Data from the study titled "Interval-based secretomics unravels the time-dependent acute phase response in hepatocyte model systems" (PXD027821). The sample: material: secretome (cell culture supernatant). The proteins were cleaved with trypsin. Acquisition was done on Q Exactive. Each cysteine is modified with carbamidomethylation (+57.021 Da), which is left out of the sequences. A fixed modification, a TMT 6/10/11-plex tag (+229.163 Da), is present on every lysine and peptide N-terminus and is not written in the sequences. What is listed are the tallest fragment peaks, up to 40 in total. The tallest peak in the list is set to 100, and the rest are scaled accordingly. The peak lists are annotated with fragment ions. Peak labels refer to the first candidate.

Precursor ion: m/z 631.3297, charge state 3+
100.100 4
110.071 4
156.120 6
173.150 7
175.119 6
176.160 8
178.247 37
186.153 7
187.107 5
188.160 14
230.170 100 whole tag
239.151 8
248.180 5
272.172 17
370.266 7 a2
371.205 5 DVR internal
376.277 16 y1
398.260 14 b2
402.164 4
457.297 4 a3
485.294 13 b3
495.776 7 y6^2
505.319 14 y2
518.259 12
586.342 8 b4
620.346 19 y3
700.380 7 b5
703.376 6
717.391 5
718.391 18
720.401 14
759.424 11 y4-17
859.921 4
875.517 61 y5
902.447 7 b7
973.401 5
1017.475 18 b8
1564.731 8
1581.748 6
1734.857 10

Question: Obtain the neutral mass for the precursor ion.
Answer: It comes to 1890.967 Da, via (m/z − 1.00728) × 3.

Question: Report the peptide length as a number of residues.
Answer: Number of residues: 13.

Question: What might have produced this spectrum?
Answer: PASTNSDDVRDEK
Estimated confidence: secure, 99%

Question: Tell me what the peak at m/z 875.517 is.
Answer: Identity of m/z 875.517: y5 - the last 5 residues (VRDEK), charge 1+.